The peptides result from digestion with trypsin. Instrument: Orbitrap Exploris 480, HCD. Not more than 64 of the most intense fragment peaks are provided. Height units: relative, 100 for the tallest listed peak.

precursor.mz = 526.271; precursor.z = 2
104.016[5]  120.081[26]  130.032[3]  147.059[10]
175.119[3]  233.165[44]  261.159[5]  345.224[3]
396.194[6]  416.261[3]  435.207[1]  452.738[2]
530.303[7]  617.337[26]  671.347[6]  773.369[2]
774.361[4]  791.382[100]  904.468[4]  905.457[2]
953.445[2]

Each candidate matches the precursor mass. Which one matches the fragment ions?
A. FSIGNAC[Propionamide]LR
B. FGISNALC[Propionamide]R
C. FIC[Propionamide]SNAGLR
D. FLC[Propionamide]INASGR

C
Matching b and y ions: 3 for A, 3 for B, 11 for C and 8 for D.

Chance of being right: 0.90
Peaks accounted for: 120.081 = Imm-F, 175.119 = y1, 233.165 = a2, 261.159 = b2, 345.224 = y3, 396.194 = y7++, 416.261 = y4, 435.207 = b3, 452.738 = y8++, 530.303 = y5, 617.337 = y6, 773.369 = y7-H2O, 774.361 = y7-NH3, 791.382 = y7, 904.468 = y8